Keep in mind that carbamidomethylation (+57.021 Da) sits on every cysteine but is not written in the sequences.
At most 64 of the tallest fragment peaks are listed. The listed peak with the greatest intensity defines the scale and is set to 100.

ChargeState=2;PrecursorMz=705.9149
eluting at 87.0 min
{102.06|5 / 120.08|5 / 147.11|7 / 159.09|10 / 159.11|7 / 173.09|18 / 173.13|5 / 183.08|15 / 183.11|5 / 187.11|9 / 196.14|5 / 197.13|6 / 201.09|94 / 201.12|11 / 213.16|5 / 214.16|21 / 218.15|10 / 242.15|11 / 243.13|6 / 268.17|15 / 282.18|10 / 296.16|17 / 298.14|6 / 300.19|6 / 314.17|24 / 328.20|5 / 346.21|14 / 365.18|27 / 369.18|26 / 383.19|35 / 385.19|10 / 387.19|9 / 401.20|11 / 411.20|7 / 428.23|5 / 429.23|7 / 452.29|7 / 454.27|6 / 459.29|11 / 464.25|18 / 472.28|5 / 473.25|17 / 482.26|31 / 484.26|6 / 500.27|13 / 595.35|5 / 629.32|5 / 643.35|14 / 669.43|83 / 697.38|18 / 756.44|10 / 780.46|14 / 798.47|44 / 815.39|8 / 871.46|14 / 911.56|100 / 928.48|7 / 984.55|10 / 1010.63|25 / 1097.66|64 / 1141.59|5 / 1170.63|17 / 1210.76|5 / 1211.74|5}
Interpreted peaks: y1 +K at 147.11; y2 +A at 218.15; y3 +Q at 346.21; y4 +L at 459.29; y6 +PL at 669.43; y7 +E at 798.47; y8 +L at 911.56; y9 +V at 1010.63; y10 +S at 1097.66; b2 +EA at 201.09; b3 +I at 314.17; b4 +S at 401.20; b5 +V at 500.27; y2-17 at 201.12; y3-18 at 328.20; y7-18 at 780.46; b2-18 at 183.08; b3-18 at 296.16; b4-18 at 383.19; b5-18 at 482.26; b6-18 at 595.35; a1 at 102.06; a2 at 173.09; a5 at 472.28; int(SV-28) at 159.11; int(SV) at 187.11; int(VL) at 213.16; int(LQ-28) at 214.16; int(LQ) at 242.15; int(ISV-18) at 282.18; int(ISV) at 300.19; int(SVLE) at 429.23; int(PLLQ) at 452.29
First choice: EAISVLEPLLQAK (firm)
Calculated monoisotopic mass: 1409.8130 Da; Share of listed intensity explained: 71%; Backbone bonds with an ion: 10 of 12; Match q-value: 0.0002; Neutral mass: 1409.815 Da; Residues whose order the peaks leave open: E1-A2, P8-L9

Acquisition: Species in the dataset: Caenorhabditis briggsae and Pristionchus pacificus. Conditions of this sample: material: whole animals (gravid adults); genotype: wild type; treatment: IgG control (rabbit IgG); time: adult; extract: immunoprecipitation. Digestion: trypsin. Tandem mass spectra were obtained on Q Exactive Plus by means of HCD fragmentation.